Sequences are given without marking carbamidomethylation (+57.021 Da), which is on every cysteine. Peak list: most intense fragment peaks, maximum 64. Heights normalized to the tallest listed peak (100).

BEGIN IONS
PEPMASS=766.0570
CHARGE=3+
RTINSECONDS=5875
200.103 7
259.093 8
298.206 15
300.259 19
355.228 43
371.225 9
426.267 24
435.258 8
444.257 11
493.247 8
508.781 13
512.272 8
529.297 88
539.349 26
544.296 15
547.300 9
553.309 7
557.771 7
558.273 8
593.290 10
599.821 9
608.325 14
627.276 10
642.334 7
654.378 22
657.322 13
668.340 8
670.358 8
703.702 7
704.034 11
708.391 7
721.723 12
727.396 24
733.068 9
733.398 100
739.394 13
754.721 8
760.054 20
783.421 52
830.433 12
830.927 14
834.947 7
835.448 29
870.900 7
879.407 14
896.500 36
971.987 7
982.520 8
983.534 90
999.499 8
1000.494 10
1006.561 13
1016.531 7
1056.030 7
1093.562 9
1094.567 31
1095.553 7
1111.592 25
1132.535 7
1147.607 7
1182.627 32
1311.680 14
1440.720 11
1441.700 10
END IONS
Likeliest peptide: WPR(+6.02)T(+79.97)PK(+4.03)EEAQSLEDLAGFK(+4.03)
ID confidence: 0.99
Matched intensity: 76%; Backbone bonds with an ion: 14 of 18; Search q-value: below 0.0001; Organism: Homo sapiens; Observed mass: 2295.149 Da; Order not fixed by the main ion series: P2-T4, P5-K6, F18-K19
What each peak is:
200.103: internal-AQ
259.093: internal-EE
298.206: y2
355.228: y3
426.267: y4
444.257: b7-H3PO4++
493.247: b7++
508.781: b8-H3PO4++
529.297: b4-H3PO4
539.349: y5
544.296: b9-H3PO4++
547.300: y10-H2O++
557.771: b8++
558.273: b8++ isotope
593.290: b9++
608.325: b10-H3PO4++
627.276: b4
654.378: y6
657.322: b10++
704.034: y18+++
708.391: b12-H3PO4++
733.398: parent-H3PO4+++
760.054: parent-H2O+++
783.421: y7
830.433: b14-H3PO4++
835.448: y15++
870.900: b14-NH3++
879.407: b14++
896.500: y8
983.534: y9
1006.561: y18-H3PO4++
1094.567: y10-NH3
1111.592: y10
1182.627: y11
1311.680: y12
1440.720: y13

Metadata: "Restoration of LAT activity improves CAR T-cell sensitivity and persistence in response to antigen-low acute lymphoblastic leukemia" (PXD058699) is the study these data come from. Organism: Homo sapiens. Conditions of this sample: strain: Jurkat (CD22BBz CAR clone) co-incubated with NALM6; material: cells; time: 15 min co-incubation; extract: phosphopeptides (TiO2 and Fe-NTA enrichment); fraction: high pH fraction 5. Protease used: trypsin. Peptides were fragmented with HCD and the spectra were recorded on Q Exactive HF-X.